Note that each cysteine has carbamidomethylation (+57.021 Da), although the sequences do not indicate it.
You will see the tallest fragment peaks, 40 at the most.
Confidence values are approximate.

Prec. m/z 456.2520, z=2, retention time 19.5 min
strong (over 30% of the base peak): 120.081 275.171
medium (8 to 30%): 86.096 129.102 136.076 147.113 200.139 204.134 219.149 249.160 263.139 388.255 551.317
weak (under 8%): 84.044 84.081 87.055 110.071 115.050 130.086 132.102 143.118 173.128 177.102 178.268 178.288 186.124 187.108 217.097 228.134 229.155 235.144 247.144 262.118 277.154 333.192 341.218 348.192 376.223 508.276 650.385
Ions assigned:
147.113 → y1 +K
204.134 → y2 +G
275.171 → y3 +A
388.255 → y4 +I
551.317 → y5 +Y
650.385 → y6 +V
115.050 → b2 +GG
262.118 → b3 +F
129.102 → y1-18
130.086 → y1-17
186.124 → y2-18
187.108 → y2-17
87.055 → a2
219.149 → FV-28 internal
235.144 → VY-28 internal
247.144 → FV internal
249.160 → YI-28 internal
263.139 → VY internal
277.154 → YI internal
348.192 → YIA internal
376.223 → VYI internal
84.081 → Imm-K-17
86.096 → Imm-L/I
120.081 → Imm-F
136.076 → Imm-Y
Plausible peptides: {"GGFVYIAGK": "very high"}
PTMs: none
Calculated monoisotopic mass: 910.4913 Da
Source protein: Serotransferrin (TF, P02787)
Precursor neutral mass: 910.489 Da
Residues the ladder does not order: none

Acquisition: The specimen is from Homo sapiens. Sample conditions: material: conditioned medium; strain: leader subpopulation. Digested with trypsin. Precursors were fragmented using HCD; instrument: Thermo Orbitrap Fusion Lumos Tribrid.